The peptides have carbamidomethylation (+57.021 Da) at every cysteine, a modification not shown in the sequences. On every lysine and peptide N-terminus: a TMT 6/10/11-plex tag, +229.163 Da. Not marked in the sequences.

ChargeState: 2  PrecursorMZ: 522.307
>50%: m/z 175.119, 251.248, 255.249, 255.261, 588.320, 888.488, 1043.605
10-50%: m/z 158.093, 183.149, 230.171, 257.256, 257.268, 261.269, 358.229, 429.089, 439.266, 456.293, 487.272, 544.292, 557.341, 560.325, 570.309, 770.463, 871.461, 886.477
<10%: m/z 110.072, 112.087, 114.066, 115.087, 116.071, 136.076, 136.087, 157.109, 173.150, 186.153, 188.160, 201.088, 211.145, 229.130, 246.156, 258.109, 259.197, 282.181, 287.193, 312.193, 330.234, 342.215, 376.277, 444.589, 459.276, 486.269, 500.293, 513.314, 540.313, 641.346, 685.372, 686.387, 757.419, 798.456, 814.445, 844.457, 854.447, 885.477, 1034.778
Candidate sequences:
  GAETPLAR | 99%
Chemical formula: C42[13C]4H79N12[15N]O14; Cleavages seen: 7 of 7; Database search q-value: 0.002; Observed mass: 1042.599 Da; Order not fixed by the main ion series: none
Identified fragments:
| m/z | ion |
|---|---|
| 112.087 | Imm-R-NH3 |
| 157.109 | y1-H2O |
| 158.093 | y1-NH3 |
| 175.119 | y1 |
| 229.130 | y2-NH3 |
| 230.171 | cleaved tag |
| 246.156 | y2 |
| 259.197 | a1 |
| 282.181 | int(PLA) |
| 287.193 | b1 |
| 312.193 | int(TPL) |
| 330.234 | a2 |
| 342.215 | y3-NH3 |
| 358.229 | b2 |
| 439.266 | y4-NH3 |
| 456.293 | y4 |
| 459.276 | a3 |
| 487.272 | b3 |
| 540.313 | y5-NH3 |
| 557.341 | y5 |
| 560.325 | a4 |
| 570.309 | b4-H2O |
| 588.320 | b4 |
| 685.372 | b5 |
| 686.387 | y6 |
| 757.419 | y7 |
| 770.463 | a6 |
| 798.456 | b6 |
| 1043.605 | prec |

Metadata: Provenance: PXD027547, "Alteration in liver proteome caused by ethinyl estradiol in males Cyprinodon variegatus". Material from Cyprinodon variegatus was analysed. Conditions of this sample: run type: fraction series; material: liver; sex: male; TMT mix: 5 ethinyl estradiol 100 ng/L pools and 5 solvent control (DMSO) pools; time: 7 days exposure. Enzymatic digestion was performed using trypsin. Acquired on LTQ Orbitrap Elite.